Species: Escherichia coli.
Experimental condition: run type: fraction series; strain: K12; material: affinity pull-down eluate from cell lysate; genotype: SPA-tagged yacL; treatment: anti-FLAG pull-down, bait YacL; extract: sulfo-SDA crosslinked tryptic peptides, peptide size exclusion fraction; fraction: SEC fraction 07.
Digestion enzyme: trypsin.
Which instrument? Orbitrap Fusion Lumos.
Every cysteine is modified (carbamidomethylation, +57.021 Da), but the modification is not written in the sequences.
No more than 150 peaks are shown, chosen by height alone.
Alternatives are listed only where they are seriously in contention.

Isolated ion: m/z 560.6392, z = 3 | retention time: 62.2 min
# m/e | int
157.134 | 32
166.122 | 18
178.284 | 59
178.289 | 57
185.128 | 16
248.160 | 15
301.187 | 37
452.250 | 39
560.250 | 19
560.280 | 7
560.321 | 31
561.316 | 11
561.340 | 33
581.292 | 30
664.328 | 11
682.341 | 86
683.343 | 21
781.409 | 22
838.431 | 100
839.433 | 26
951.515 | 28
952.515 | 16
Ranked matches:
- ALLNSMVIGVTEGFTK, near certain
Modified residues: none | Chemical formula: C75H126N18O23S | Theoretical neutral mass: 1678.8964 Da | Error: -0.4 ppm | Explained intensity: 62% | Bonds covered: 8 of 15 | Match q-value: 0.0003 | Species: Escherichia coli | Order taken from the database: A1-L2, L3-V7, G13-F14, T15-K16
Assignments:
- a(2), 157.13
- b(2), 185.13
- y(2), 248.16
- y(4), 452.25
- y(5), 581.29
- y(6)-H2O, 664.33
- y(6), 682.34
- y(6) 13C, 683.34
- y(7), 781.41
- y(8), 838.43
- y(8) 13C, 839.43
- y(9), 951.52
- y(9) 13C, 952.52